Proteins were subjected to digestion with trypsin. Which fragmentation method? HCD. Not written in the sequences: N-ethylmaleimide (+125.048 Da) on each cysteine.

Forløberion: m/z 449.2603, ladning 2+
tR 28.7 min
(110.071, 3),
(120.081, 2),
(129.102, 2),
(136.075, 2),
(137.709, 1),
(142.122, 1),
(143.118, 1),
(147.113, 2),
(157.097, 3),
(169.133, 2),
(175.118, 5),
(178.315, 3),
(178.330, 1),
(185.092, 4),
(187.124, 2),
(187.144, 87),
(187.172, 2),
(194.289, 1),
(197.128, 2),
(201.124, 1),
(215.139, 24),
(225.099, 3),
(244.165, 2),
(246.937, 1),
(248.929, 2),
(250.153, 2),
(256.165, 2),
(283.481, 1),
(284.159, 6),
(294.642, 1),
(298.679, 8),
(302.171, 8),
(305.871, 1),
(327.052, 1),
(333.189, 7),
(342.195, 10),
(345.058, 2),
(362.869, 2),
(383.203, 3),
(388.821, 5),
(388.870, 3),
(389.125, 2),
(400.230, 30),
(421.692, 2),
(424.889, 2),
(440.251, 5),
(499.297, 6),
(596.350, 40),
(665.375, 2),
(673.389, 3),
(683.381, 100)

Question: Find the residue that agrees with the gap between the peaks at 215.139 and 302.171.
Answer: The residue mass of serine (S) is 87.032, which matches the gap of 87.032.

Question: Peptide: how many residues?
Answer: It contains 8 residues.

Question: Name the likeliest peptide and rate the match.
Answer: TISPVPQR
Estimated confidence: 99%

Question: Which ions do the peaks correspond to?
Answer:
int SP-CO 157.097
y1 175.118
int SP 185.092
a2 187.144
b2-H2O 197.128
int IS 201.124
b2 215.139
y4++ 250.153
b3-H2O 284.159
y5++ 298.679
b3 302.171
y6-H2O++ 333.189
y6++ 342.195
y3-NH3 383.203
y3 400.230
precursor-H2O++ 440.251
y4 499.297
y5 596.350
y6-H2O 665.375
y6 683.381

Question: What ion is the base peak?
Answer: That's y6 at m/z 683.381, in other words the last 6 residues (SPVPQR), charge 1+.

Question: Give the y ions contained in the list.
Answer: y1, y3, y4, y5 and y6.